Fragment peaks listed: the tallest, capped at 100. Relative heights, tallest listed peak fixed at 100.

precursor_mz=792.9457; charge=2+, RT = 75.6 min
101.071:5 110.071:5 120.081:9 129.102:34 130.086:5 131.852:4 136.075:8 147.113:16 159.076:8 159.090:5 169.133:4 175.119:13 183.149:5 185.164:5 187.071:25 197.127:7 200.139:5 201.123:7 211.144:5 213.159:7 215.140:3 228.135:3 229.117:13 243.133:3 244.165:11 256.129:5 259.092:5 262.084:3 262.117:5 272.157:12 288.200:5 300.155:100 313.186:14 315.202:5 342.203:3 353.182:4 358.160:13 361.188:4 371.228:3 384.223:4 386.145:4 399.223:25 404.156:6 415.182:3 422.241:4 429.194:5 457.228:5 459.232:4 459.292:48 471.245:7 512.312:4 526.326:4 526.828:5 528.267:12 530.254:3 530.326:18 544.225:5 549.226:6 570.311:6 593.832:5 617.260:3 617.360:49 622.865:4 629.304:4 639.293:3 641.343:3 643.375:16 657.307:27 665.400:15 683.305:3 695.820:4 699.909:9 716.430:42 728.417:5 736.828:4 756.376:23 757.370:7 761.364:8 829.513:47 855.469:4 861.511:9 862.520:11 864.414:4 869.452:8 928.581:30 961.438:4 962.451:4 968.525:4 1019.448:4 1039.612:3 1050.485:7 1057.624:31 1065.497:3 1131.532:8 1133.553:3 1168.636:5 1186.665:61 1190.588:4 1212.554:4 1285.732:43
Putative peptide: DAIVEEVLVSAPSKK
Conf.: 0.99
Alternatives: nothing close
Error: -0.1 ppm
Share of listed intensity explained: 72%
Residues whose order the peaks leave open: D1-A2, P12-K14
Peak identities: y1 (147.113) | y4 (459.292) | y5 (530.326) | y6 (617.360) | y7 (716.430) | y8 (829.513) | y9 (928.581) | y10 (1057.624) | y11 (1186.665) | y11++ (593.832) | y12 (1285.732) | y12++ (643.375) | y13++ (699.909) | b2 (187.071) | b3 (300.155) | b4 (399.223) | b5 (528.267) | b6 (657.307) | b7 (756.376) | b8 (869.452) | b9 (968.525) | y1-H2O (129.102) | y1-NH3 (130.086) | y10-H2O (1039.612) | b6-H2O (639.293) | a2 (159.076) | a3 (272.157) | a4 (371.228) | int. IV-CO (185.164) | int. VE-CO (201.123) | int. IV (213.159) | int. VE (229.117) | int. SAP (256.129) | int. EE (259.092) | int. PSK (313.186) | int. IVE (342.203) | int. VEE (358.160) | int. APSK (384.223) | int. VEEV (457.228) | int. IVEE (471.245)

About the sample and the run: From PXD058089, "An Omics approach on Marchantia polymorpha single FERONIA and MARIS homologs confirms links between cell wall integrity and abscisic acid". Sample origin: Marchantia polymorpha. Digestion was done with trypsin. Recorded with HCD fragmentation (instrument: Q Exactive Plus).